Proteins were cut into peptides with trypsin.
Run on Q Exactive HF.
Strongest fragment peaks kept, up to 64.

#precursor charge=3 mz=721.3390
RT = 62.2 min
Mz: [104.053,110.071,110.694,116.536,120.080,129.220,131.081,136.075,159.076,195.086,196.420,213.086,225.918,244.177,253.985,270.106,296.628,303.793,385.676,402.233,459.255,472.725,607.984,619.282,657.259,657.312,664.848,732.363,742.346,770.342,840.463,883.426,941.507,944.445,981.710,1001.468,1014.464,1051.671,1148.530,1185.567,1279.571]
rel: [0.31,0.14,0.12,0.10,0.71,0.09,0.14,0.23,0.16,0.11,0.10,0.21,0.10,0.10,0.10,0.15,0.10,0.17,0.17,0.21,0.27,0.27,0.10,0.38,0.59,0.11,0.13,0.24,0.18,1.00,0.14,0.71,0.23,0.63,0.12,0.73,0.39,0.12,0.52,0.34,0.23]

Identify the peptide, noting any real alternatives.
HGDSPYLIMFGPDIC(cam)GPGTK
Probability correct: 99%

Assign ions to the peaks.
402.233 y4 | 459.255 y5 +G | 619.282 y6 +C(cam) | 732.363 y7 +I | 944.445 y9 +PD | 472.725 y9++ | 1001.468 y10 +G | 1148.530 y11 +F | 1279.571 y12 +M | 195.086 b2 +HG | 657.259 b6 | 770.342 b7 +L | 385.676 b7++ | 883.426 b8 +I | 1014.464 b9 +M | 742.346 a7 | 131.081 internal-GT-CO | 159.076 internal-GT | 213.086 internal-PD | 270.106 internal-GPD | 104.053 immonium M | 110.071 immonium H | 120.080 immonium F | 136.075 immonium Y

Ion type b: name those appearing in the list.
b2, b6, b7, b8 and b9.